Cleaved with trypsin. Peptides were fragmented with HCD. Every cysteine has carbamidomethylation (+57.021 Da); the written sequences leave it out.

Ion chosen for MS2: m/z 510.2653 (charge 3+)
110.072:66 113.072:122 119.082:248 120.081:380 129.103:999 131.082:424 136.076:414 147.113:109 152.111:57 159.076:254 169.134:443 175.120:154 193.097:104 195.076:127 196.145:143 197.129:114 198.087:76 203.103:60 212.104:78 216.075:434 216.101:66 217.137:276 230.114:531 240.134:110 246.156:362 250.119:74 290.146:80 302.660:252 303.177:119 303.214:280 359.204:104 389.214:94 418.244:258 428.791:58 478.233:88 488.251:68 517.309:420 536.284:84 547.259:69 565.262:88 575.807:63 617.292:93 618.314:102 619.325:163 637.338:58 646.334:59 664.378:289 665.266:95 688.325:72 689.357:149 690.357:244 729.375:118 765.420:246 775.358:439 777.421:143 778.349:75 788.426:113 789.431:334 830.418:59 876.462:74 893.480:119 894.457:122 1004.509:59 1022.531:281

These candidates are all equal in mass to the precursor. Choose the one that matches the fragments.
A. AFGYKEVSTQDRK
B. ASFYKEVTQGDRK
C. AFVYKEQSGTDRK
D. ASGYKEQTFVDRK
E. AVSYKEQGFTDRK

Select D (ASGYKEQTFVDRK). Matched b and y ions by option: 5 for A, 6 for B, 5 for C, 13 for D and 5 for E.

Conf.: 99%
Peak labels:
* 120.081 = immonium F
* 129.103 = y_1-18
* 131.082 = a_2
* 136.076 = immonium Y
* 147.113 = y_1
* 152.111 = y_2^2
* 159.076 = b_2
* 198.087 = b_3-18
* 216.101 = b_3
* 303.214 = y_2
* 418.244 = y_3
* 478.233 = int. GYKE
* 517.309 = y_4
* 547.259 = b_10-18^2
* 575.807 = y_9^2
* 664.378 = y_5
* 729.375 = y_12^2
* 765.420 = y_6
* 876.462 = y_7-17
* 893.480 = y_7
* 1004.509 = y_8-18
* 1022.531 = y_8
Looks chimeric with: LMSAEEPSR, charge 2, m/z 510.25; its peaks: y_1 175.120, y_3 359.204, y_5 617.292, y_6 688.325, y_7 775.358